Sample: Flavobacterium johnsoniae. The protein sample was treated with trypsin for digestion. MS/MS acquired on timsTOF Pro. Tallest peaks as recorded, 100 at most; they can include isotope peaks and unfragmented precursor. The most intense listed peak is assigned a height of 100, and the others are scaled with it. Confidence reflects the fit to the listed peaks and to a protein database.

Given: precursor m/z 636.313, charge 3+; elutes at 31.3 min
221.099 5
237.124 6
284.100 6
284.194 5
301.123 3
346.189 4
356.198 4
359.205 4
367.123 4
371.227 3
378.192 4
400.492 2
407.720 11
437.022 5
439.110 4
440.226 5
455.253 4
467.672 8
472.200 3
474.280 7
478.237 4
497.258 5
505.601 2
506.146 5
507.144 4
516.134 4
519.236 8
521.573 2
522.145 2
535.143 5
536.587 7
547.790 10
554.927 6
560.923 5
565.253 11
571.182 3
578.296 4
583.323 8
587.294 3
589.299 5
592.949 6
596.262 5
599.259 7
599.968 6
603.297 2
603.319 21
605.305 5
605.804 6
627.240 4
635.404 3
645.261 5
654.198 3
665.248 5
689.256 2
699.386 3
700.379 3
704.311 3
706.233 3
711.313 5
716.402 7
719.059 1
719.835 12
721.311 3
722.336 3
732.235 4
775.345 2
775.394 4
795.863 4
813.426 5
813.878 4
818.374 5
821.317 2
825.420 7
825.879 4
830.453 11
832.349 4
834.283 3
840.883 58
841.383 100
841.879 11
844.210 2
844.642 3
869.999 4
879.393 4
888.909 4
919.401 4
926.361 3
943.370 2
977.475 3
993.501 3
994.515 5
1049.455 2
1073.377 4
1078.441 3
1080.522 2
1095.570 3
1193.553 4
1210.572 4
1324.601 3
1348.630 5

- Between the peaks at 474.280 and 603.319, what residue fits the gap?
  The gap amounts to 129.039; the matching residue is glutamate (E) at residue mass 129.043.

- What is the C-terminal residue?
  Lysine, K.

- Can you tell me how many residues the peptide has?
  17 residues in total.

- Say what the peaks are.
  474.280 = y4, 603.319 = y5 +E, 716.402 = y6 +I, 830.453 = y7 +N, 993.501 = y8 +Y, 497.258 = y8^2, 547.790 = y9^2 +T, 605.305 = y10^2 +D, 1324.601 = y11 +N[Deamidated], 719.835 = y12^2 +N, 840.883 = y15^2 +GGQ, 560.923 = y15^3, 284.194 = b3 +LIG, 583.323 = b6 +GQN, 699.386 = y6-NH3, 813.426 = y7-NH3, 711.313 = y12-NH3^2, 775.345 = y13-NH3^2, 888.909 = y16-NH3^2, 605.804 = y10^2 13C, 841.383 = y15^2 13C, 841.879 = y15^2 13C2

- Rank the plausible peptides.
  LIGGQNN[Deamidated]DTYNIENGRK
How sure: 90%